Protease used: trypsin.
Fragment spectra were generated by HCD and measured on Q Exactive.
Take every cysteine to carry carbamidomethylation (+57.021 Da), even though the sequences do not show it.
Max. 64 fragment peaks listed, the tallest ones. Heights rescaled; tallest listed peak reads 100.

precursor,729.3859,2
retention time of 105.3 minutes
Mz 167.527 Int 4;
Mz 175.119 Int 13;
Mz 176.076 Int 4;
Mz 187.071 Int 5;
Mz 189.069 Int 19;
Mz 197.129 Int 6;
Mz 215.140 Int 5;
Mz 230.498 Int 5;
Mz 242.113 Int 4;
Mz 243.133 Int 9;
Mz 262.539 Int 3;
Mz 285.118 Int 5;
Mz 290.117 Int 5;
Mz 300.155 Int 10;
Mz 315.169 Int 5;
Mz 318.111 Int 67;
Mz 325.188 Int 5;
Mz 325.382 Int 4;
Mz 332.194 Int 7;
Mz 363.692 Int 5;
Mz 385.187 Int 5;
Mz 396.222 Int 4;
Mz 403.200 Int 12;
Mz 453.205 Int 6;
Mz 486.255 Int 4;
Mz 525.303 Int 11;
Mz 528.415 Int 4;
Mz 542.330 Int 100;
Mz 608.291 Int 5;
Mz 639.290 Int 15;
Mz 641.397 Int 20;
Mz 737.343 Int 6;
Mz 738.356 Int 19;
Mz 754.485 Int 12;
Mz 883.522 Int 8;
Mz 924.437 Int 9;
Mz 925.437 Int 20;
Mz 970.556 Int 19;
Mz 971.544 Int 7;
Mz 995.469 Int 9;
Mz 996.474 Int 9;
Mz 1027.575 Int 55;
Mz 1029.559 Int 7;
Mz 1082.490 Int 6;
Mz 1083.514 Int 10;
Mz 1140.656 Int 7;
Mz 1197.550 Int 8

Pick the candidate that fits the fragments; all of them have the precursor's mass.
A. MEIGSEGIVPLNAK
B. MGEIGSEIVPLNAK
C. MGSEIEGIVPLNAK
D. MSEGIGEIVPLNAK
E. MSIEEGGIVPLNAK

MGEIGSEIVPLNAK, candidate B. Looking at matched b and y ions, we get 5 for A, 10 for B, 5 for C, 5 for D and 4 for E.

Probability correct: 0.99
Fragment matches: {"332.19": "y3", "542.33": "y5", "641.40": "y6", "754.49": "y7", "883.52": "y8", "970.56": "y9", "1027.58": "y10", "1140.66": "y11", "189.07": "b2", "318.11": "b3", "315.17": "y3-NH3", "525.30": "y5-NH3", "290.12": "a3", "187.07": "internal-GE", "197.13": "internal-VP", "215.14": "internal-EI-CO", "243.13": "internal-EI", "300.16": "internal-GEI", "325.19": "internal-PLN", "396.22": "internal-PLNA"}
Probably co-isolated: ASTNSAWVWYDR (2+), giving y1 175.12, y3 453.21, y4 639.29, y5 738.36, y6 924.44, y7 995.47